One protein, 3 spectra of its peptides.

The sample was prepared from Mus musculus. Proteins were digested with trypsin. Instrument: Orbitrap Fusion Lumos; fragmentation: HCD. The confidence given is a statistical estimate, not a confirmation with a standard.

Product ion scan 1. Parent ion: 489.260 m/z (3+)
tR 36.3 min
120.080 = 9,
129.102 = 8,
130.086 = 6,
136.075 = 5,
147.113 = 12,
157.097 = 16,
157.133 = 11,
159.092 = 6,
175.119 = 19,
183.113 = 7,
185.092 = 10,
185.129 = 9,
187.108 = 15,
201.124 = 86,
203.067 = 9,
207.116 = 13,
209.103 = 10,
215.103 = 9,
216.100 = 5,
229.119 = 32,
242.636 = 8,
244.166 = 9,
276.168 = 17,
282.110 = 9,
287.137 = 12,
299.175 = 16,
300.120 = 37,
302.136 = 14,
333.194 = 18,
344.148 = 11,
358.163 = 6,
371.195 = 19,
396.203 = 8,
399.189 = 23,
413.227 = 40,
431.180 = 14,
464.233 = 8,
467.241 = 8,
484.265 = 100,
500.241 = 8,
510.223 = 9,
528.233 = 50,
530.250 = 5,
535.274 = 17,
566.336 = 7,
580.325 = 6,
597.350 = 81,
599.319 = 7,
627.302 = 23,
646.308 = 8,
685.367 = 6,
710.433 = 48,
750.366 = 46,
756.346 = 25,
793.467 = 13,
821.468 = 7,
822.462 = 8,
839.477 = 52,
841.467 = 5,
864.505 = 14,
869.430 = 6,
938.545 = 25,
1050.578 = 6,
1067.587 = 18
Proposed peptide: PSDVEVELLAHTR
Confidence: confident, 99%
Assignments: 484.265 y4; 201.124 int. VE-CO; 597.350 y5; 839.477 y7; 528.233 b5; 710.433 y6; 413.227 y3; 300.120 b3; 229.119 int. VE; 938.545 y8; 756.346 b7; 627.302 b6; 399.189 b4; 175.119 y1; 371.195 a4; 1067.587 y9; 276.168 y2; 299.175 y5^2; 157.097 a2; 187.108 int. DV-CO; 302.136 int. SDV; 431.180 int. SDVE; 207.116 y3^2; 344.148 int. DVE; 157.133 int. LA-CO; 209.103 int. AH; 185.092 b2; 510.223 b5-H2O; 203.067 int. SD; 215.103 int. DV; 185.129 int. LA; 282.110 b3-H2O; 396.203 y3-NH3; 500.241 a5; 467.241 y4-NH3; 242.636 y4^2; 821.468 y7-H2O; 580.325 y5-NH3; 358.163 int. EVE; 869.430 b8

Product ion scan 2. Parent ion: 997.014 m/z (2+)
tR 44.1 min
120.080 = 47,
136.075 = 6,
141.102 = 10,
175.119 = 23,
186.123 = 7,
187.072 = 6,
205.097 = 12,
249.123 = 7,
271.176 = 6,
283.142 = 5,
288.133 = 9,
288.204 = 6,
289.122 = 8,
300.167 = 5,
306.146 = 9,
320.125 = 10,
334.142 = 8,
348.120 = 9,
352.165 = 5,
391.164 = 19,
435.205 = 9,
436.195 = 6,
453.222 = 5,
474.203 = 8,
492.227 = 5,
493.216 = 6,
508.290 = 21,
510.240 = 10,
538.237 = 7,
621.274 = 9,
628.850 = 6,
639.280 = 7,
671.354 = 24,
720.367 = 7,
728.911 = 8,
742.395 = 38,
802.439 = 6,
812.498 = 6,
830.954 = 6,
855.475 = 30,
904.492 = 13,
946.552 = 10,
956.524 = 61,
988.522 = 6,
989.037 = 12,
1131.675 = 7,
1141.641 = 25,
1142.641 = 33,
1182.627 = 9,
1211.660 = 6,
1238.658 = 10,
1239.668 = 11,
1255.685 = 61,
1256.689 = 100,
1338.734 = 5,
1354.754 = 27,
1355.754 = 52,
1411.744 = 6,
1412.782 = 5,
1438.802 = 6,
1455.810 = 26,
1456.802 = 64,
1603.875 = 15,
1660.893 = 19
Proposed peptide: ADFGFTVNK(cam)TIAYGYIR
Confidence: probable, 90%
Assignments: 956.524 y8; 1255.685 y10; 120.080 F immonium; 742.395 y6; 1142.641 y9 13C; 855.475 y7; 1354.754 y11; 1455.810 y12; 1141.641 y9; 671.354 y5; 175.119 y1; 508.290 y4; 391.164 b4; 205.097 int. FG; 1239.668 y10-NH3 13C; 510.240 a5; 320.125 int. DFG; 1238.658 y10-NH3; 621.274 b6-H2O; 306.146 a3; 334.142 b3; 639.280 b6; 538.237 b5; 249.123 int. FT; 288.204 y2; 187.072 b2; 271.176 y2-NH3; 136.075 Y immonium; 300.167 int. NK(cam); 352.165 int. FGF

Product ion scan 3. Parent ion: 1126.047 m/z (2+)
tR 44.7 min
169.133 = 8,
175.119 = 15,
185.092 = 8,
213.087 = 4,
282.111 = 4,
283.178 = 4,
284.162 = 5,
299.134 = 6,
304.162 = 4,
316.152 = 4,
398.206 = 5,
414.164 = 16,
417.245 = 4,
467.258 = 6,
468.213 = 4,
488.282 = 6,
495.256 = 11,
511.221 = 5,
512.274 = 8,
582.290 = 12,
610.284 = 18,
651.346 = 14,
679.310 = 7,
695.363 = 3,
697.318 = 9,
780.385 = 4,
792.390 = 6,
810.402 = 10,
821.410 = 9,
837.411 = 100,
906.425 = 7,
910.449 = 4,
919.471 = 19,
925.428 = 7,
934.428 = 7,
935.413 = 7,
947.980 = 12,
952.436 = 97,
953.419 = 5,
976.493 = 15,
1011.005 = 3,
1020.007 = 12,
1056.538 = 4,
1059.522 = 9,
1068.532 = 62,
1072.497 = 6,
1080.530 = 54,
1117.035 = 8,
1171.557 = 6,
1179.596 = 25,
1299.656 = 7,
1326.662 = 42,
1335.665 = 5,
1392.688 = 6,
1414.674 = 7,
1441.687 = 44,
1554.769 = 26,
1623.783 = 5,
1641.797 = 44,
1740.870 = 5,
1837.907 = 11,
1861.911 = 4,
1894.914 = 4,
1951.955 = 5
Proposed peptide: DPSGGPVSLDFVKN(deam)GEYALER
Confidence: confident, 99%
Assignments: 837.411 y7; 952.436 y8; 1068.532 y20^2; 1080.530 y9; 1641.797 y14; 1441.687 y12; 1326.662 y11; 1554.769 y13; 1179.596 y10; 919.471 y16^2; 610.284 b7; 414.164 b5; 976.493 y18^2; 175.119 y1; 651.346 y5; 1020.007 y19^2; 947.980 y17^2; 582.290 a7; 1837.907 y16; 495.256 int. PSGGPV; 810.402 b9; 821.410 y14^2; 1059.522 y20-H2O^2; 697.318 b8; 1117.035 p-H2O^2; 185.092 a2; 512.274 int. PVSLD; 1299.656 b13; 925.428 b10; 679.310 b8-H2O; 1414.674 b14; 934.428 y8-H2O; 935.413 y8-NH3; 488.282 y4; 1171.557 b12; 1072.497 b11; 299.134 int. PSGG; 792.390 b9-H2O; 1951.955 y18; 1623.783 y14-H2O; 511.221 b6; 284.162 int. PVS; 1740.870 y15; 213.087 b2; 282.111 b3-H2O; 316.152 int. SLD; 780.385 y6; 417.245 y3; 910.449 y16-H2O^2; 304.162 y2; 1011.005 y19-H2O^2

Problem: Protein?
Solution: Sarcosine dehydrogenase, mitochondrial (Sardh, Q99LB7).

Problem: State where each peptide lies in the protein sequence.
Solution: PSDVEVELLAHTR (119-131), ADFGFTVNKTIAYGYIR (856-872), DPSGGPVSLDFVKNGEYALER (873-893).

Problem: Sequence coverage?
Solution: 51/919 residues (6%).